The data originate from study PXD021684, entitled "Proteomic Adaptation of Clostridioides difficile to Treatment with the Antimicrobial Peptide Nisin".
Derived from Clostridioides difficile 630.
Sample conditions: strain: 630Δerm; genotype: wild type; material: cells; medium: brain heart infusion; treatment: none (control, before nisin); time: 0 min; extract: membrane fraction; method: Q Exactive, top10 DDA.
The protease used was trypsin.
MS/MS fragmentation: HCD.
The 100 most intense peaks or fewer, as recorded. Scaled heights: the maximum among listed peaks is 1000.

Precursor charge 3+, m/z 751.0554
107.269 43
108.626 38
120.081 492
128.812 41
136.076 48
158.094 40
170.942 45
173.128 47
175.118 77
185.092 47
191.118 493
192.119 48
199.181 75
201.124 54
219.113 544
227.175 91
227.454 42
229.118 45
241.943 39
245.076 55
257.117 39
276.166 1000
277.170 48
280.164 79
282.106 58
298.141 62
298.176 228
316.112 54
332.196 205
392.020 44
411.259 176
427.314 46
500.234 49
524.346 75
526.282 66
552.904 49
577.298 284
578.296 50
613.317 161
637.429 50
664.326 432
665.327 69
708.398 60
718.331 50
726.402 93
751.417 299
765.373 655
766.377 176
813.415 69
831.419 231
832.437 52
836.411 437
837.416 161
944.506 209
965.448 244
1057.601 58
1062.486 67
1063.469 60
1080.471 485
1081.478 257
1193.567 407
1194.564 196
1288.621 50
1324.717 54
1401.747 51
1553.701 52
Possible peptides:
#1 AFISDPSILILDEATSSVDTR at M+1 - 0.99
PTMs: none | Formula: C98H160N24O36 | Share of listed intensity explained: 85% | Backbone bonds with an ion: 14 of 20 | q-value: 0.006 | Source protein: ABC-type transport system, multidrug-family ATP-binding/permease protein (CD630_28170, Q183Q0) | Organism: Clostridioides difficile
Identified fragments:
imm. F 120.08
y1-17 158.09
IS-28 internal 173.13
y1 175.12
PS internal 185.09
a2 191.12
a2+i 192.12
IL-28 internal 199.18
IS internal 201.12
b2 219.11
IL internal 227.18
LD internal 229.12
DE internal 245.08
y2 276.17
y2+i 277.17
PSI-18 internal 280.16
PSI internal 298.18
DEA internal 316.11
b3 332.20
PSIL internal 411.26
PSILI internal 524.35
y5 577.30
y5+i 578.30
PSILIL internal 637.43
y6 664.33
y6+i 665.33
b7 718.33
y7 765.37
y7+i 766.38
b8-18 813.42
b8 831.42
y8 836.41
y8+i 837.42
b9 944.51
y9 965.45
b10 1057.60
y10-18 1062.49
y10-17 1063.47
y10 1080.47
y10+i 1081.48
y11 1193.57
y11+i 1194.56
y12-18 1288.62
y13-18 1401.75